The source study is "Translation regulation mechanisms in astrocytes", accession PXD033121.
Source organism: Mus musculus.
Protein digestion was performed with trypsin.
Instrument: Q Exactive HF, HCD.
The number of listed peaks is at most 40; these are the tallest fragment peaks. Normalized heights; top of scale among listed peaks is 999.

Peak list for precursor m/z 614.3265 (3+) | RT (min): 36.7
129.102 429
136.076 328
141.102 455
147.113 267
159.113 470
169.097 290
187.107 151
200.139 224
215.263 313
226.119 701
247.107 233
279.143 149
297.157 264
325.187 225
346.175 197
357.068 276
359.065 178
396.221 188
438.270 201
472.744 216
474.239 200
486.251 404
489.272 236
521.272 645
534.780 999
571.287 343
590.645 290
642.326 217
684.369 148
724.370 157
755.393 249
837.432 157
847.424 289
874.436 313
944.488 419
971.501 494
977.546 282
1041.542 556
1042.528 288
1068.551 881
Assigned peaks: 534.780 = y9(2+), 1068.551 = y9, 971.501 = y8, 141.102 = a2, 129.102 = y1-H2O, 486.251 = y8(2+), 136.076 = Imm-Y, 874.436 = y7, 169.097 = b2, 590.645 = y15(3+), 147.113 = y1, 297.157 = b3, 325.187 = PQV internal, 200.139 = y2-H2O, 642.326 = b6-H2O, 396.221 = b4, 279.143 = b3-H2O
Rank 1: APQVYTIPPPK[+43.0058]EQMAK
Probability correct: 35%
Precursor neutral mass: 1839.958 Da